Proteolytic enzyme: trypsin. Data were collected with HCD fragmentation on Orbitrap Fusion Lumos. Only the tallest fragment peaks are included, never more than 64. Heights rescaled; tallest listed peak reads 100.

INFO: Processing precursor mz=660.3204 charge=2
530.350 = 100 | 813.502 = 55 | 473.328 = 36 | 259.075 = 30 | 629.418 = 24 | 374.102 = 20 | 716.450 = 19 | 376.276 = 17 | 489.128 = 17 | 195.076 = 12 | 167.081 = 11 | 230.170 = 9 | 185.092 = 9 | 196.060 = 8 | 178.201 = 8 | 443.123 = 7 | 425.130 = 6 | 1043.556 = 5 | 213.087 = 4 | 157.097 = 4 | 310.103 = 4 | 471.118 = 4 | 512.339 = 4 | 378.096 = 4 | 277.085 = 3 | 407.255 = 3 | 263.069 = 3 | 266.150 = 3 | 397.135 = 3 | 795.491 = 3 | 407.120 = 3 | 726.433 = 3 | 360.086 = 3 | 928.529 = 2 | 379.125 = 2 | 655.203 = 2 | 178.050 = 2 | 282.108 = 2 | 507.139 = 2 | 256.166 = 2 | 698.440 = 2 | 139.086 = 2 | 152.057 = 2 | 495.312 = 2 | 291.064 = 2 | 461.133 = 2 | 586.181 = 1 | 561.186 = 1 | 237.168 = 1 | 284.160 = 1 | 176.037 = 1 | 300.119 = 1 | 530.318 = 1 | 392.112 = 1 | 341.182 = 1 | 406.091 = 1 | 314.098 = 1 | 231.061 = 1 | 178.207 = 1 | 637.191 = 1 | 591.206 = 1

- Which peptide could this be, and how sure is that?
  EM[+15.9949]DDPSVGPK[+229.1629] [almost certain]

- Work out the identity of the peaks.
  y3 at 530.350; y6 at 813.502; y2 at 473.328; b2-18 at 259.075; y4 at 629.418; b3-18 at 374.102; y5 at 716.450; y1 at 376.276; b4-18 at 489.128; int PS-18 at 167.081; tag ion at 230.170; int PS at 185.092; y8 at 1043.556; b2-64 at 213.087; int VG at 157.097; y3-18 at 512.339; int M[+15.9949]DD at 378.096; b2 at 277.085; y6(2+) at 407.255; int M[+15.9949]D at 263.069; int PSV-18 at 266.150; y6-18 at 795.491; y7 at 928.529; int DPS-18 at 282.108; b4 at 507.139; y5-18 at 698.440; b5-18 at 586.181; int PSV at 284.160; int DPS at 300.119; b3 at 392.112; int PSVG at 341.182; int DD at 231.061

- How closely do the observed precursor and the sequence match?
  That is an error of -1.2 ppm, since the calculated m/z is 660.3212.

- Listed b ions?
  b2, b3 and b4.

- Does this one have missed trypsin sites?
  None.